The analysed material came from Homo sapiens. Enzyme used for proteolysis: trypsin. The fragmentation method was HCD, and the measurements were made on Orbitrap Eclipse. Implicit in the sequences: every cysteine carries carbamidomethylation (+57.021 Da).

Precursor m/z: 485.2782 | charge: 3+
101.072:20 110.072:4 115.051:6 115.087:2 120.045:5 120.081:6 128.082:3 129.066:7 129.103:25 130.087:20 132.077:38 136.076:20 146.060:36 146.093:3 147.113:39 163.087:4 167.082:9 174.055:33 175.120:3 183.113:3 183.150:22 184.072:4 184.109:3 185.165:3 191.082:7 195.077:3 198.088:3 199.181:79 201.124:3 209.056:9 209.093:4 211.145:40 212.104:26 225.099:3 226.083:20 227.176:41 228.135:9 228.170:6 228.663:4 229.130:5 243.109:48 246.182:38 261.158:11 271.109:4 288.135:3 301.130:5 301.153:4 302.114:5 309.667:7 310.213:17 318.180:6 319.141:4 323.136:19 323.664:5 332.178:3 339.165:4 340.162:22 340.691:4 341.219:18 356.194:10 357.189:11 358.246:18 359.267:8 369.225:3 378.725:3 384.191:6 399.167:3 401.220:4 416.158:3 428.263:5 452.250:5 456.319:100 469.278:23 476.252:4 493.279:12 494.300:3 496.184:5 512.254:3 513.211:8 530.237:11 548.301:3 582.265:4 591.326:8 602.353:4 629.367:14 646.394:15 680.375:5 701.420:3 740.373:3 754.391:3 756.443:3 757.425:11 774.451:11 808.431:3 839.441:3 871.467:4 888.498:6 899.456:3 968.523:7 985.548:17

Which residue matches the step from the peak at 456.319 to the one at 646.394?
Here the gap is 190.075, a match for tryptophan (W) with oxidation to kynurenine with its residue mass of 190.074.

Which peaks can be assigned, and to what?
y1 (147.113), y2 (246.182), y3 (359.267), y4 (456.319), y4²⁺ (228.663), y5 (646.394), y6 (774.451), y7 (888.498), y8 (985.548), y8²⁺ (493.279), b2 (227.176), b3 (341.219), b4 (469.278), b6 (680.375), b7 (808.431), y1-H2O (129.103), y1-NH3 (130.087), y2-H2O (228.170), y5-NH3 (629.367), y6-NH3 (757.425), y7-NH3 (871.467), y8-NH3 (968.523), b4-NH3 (452.250), a2 (199.181), int PL-CO (183.150), int PN-CO (184.109), int PL (211.145), int PN (212.104), int LN (228.135), int NQ (243.109), int W[Trp->Kynurenin]P (288.135), int PLV (310.213), int QW[Trp->Kynurenin] (319.141), int NQP (340.162), int LNQ (356.194), int W[Trp->Kynurenin]PL (401.220), int PNQW[Trp->Kynurenin] (530.237), int PNQW[Trp->Kynurenin]PL (740.373), imm Q (101.072)

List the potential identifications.
LLNQPNQW[Trp->Kynurenin]PLVK (confidence 90%)